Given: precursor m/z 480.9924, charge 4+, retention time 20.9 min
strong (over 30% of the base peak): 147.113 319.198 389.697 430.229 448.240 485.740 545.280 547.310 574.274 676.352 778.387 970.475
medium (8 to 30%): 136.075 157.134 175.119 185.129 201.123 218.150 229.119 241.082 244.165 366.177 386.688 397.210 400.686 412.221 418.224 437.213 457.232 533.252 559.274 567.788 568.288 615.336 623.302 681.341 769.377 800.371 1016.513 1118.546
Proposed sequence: DIHAHPELGFQEVETAK, probability 0.99
Monoisotopic mass: 1919.9377 Da
Mass error: +1.4 ppm
Explained intensity: 75%
Backbone bonds with an ion: 14 of 16
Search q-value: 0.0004
From protein: N-acyl-L-amino acid amidohydrolase (CCNA_02900, A0A0H3CBR1)
Position in protein: 49-65
Precursor neutral mass: 1919.940 Da
Identified fragments: 147.113 = y1, 201.123 = a2, 218.150 = y2, 229.119 = b2, 319.198 = y3, 366.177 = b3, 389.697 = y14^4, 397.210 = int. PELG, 400.686 = b7^2, 430.229 = y4-18, 437.213 = b4, 448.240 = y4, 457.232 = b8^2, 485.740 = b9^2, 547.310 = y5, 559.274 = b10^2, 574.274 = b5, 623.302 = b11^2, 676.352 = y6, 769.377 = y14-18^2, 778.387 = y14^2, 800.371 = b7, 970.475 = b9

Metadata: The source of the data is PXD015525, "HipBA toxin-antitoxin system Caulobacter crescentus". Derived from Caulobacter vibrioides NA1000. Sample details: strain: NA1000; material: cells; genotype: wild type; time: exponential phase; medium: PYE; extract: SCX fraction, IMAC phosphopeptide enrichment. Protease: trypsin. Peptides were fragmented with HCD and the spectra were recorded on Q Exactive.